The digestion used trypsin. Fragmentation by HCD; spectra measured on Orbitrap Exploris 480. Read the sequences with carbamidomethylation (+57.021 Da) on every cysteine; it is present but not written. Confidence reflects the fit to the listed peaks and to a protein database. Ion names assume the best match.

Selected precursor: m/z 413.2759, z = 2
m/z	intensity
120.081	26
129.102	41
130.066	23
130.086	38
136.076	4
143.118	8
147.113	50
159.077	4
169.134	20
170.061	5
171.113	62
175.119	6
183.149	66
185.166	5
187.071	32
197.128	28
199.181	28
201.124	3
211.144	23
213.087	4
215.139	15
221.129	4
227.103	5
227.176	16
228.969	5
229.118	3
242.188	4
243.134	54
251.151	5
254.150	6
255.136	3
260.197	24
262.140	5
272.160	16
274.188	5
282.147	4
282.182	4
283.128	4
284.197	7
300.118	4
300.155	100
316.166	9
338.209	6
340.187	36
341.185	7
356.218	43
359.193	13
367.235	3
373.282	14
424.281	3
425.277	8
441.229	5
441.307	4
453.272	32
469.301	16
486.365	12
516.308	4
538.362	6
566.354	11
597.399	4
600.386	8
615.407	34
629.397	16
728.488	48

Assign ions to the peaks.
a2 = 183.149, y1 = 147.113, y6 = 728.488, internal LEI = 356.218, y1-H2O = 129.102, y1-NH3 = 130.086, b3 = 340.187, y5 = 615.407, b4 = 453.272, y2 = 260.197, b2 = 211.144, internal LEIL = 469.301, y3 = 373.282, y4 = 486.365, b5 = 566.354, a4 = 425.277, a5 = 538.362, internal LEI-H2O = 338.209, y5-H2O = 597.399, y2-H2O = 242.188

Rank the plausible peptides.
1. PLEILLK: 0.99

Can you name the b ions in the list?
b2, b3, b4 and b5.

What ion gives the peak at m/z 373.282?
The peak at m/z 373.282 belongs to y3, i.e. the last 3 residues (LLK), charge 1+.

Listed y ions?
y1, y2, y3, y4, y5 and y6.